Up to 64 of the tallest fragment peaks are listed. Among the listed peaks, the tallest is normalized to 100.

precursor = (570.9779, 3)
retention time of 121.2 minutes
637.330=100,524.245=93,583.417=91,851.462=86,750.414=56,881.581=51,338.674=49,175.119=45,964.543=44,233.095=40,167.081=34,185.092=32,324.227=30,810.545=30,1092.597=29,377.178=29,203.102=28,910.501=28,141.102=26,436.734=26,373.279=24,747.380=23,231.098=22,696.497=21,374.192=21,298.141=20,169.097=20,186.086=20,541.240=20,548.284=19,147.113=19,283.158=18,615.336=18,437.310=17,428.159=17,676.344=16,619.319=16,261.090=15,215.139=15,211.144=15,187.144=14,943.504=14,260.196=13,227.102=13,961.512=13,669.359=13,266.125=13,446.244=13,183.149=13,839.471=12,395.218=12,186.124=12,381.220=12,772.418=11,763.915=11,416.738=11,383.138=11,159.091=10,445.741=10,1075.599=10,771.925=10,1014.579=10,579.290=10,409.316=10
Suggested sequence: APEALHQITILFSDR
Certainty: very high
Chemical formula: C77H123N21O23; Calculated mass: 1709.9101 Da; Mass error: +1.1 ppm; Matched intensity: 47%; Neutral mass: 1709.912 Da
Fragment matches: 175.119 y1, 377.178 y3, 524.245 y4, 637.330 y5, 750.414 y6, 851.462 y7, 964.543 y8, 1092.597 y9, 615.336 y10^2, 771.925 y13^2, 169.097 b2, 298.141 b3, 619.319 b6, 747.380 b7, 374.192 b7^2, 961.512 b9, 943.504 b9-H2O, 141.102 a2, 187.144 int. IT-CO, 215.139 int. IT, 227.102 int. PE, 266.125 int. HQ, 548.284 int. PEALH, 676.344 int. PEALHQ

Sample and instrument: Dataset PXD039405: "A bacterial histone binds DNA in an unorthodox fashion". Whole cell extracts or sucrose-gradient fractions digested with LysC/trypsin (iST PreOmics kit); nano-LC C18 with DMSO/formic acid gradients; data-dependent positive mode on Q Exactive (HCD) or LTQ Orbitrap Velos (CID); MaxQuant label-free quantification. The sample: organism: Bdellovibrio bacteriovorus; material: cells; extract: whole cell extract; method: Q Exactive, HCD, 120 min gradient. Digestion enzyme: trypsin. Fragmentation = HCD.